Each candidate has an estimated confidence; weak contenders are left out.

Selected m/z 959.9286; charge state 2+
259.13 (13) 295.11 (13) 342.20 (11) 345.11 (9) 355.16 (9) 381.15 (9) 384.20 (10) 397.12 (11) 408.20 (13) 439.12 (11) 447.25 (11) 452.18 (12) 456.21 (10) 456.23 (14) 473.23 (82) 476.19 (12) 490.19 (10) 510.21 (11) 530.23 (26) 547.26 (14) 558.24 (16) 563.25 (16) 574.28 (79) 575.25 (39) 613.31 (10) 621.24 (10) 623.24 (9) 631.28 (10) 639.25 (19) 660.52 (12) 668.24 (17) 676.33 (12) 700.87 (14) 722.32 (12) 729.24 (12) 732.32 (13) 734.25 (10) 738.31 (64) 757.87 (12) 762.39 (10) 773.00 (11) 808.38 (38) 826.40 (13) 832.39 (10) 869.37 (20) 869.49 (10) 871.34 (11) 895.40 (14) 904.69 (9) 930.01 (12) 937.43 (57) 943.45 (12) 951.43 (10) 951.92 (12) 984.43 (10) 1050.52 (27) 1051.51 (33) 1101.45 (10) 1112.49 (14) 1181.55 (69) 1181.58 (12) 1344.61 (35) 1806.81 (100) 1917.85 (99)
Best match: MVTN[Deamidated]GAYMLESFTPNDK (fairly confident, 85%); else something else (doubtful, 15%)
Modified residues: deamidation on N4; Cleavages seen: 7 of 16; Neutral mass: 1917.843 Da
Peaks accounted for: 473.23 y4, 574.28 y5, 808.38 y7, 937.43 y8, 1050.52 y9, 1181.55 y10, 1344.61 y11, 575.25 b6, 738.31 b7, 869.37 b8, 456.21 y4-17, 951.43 prec-17^2+, 408.20 int(YML)

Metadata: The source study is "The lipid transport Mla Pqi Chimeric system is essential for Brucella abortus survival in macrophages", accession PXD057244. The sample under study is from Brucella abortus. Recorded for this sample: material: cell lysate; extract: Strep-tag affinity pull-down of MpcA (MagStrep XT beads). The peptides come from proteins digested with trypsin. The data come from timsTOF Pro.